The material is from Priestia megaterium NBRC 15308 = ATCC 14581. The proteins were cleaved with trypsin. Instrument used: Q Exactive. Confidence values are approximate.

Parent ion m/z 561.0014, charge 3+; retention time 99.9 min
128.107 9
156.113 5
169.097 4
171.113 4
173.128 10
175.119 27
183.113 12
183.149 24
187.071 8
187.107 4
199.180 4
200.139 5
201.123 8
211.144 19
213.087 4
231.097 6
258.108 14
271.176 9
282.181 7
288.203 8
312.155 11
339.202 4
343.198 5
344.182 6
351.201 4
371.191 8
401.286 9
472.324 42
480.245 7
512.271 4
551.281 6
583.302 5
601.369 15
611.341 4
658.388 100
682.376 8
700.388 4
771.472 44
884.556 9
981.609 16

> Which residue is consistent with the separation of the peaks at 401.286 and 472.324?
That is a gap of 71.038, so it matches alanine (A) (residue mass 71.037).

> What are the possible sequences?
1) VTELSVAPLIGEAIIR, 99%

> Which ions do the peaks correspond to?
175.119 → y1+
288.203 → y2+
401.286 → y3+
472.324 → y4+
601.369 → y5+
658.388 → y6+
771.472 → y7+
884.556 → y8+
981.609 → y9+
201.123 → b2+
700.388 → b7+
271.176 → y2-NH3+
183.113 → b2-H2O+
312.155 → b3-H2O+
512.271 → b5-H2O+
611.341 → b6-H2O+
682.376 → b7-H2O+
173.128 → a2+
169.097 → internal-AP
171.113 → internal-VA
183.149 → internal-PL-CO
187.071 → internal-GE
187.107 → internal-SV
211.144 → internal-PL
213.087 → internal-TE-H2O
231.097 → internal-TE
258.108 → internal-GEA
282.181 → internal-APL
344.182 → internal-TEL
371.191 → internal-IGEA

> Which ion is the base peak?
m/z 658.388, ion y6+, the last 6 residues (GEAIIR), charge 1+.

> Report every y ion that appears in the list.
y1, y2, y3, y4, y5, y6, y7, y8 and y9.